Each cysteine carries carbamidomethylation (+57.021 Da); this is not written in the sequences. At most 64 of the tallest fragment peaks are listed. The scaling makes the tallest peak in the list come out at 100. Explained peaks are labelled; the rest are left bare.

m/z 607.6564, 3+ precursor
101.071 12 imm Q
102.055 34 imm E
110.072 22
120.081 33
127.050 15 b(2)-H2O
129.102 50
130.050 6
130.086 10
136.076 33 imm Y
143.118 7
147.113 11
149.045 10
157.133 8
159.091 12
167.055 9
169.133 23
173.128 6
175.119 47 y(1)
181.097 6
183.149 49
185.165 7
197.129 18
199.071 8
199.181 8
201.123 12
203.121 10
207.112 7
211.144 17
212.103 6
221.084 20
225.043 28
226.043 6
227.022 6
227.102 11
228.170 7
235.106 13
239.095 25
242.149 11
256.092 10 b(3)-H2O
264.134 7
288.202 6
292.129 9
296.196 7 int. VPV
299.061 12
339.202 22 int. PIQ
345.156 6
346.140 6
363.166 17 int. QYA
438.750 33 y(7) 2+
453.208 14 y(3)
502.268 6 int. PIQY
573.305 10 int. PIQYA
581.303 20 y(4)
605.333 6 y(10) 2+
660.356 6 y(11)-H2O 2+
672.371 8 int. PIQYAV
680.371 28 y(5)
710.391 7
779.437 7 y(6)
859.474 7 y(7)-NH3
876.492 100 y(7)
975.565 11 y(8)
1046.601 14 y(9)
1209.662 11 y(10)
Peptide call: GSEPIQYAVPVVKYDR 0.99
Modified residues: none | Monoisotopic mass: 1819.9468 Da | Precursor mass error: +0.3 ppm | Protein match: Unconventional myosin-Ic (MYO1C, O00159) | Taxon: Homo sapiens | Neutral mass: 1819.947 Da | Stretches of unproven order: G1-Q6, Y14-D15

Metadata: The analysed material came from Homo sapiens. Conditions of this sample: material: primary fibroblasts; treatment: interleukin 1-beta; extract: cytoplasmic fraction; method: Q Exactive, data-dependent, label-free. Ion dissociation was performed by HCD.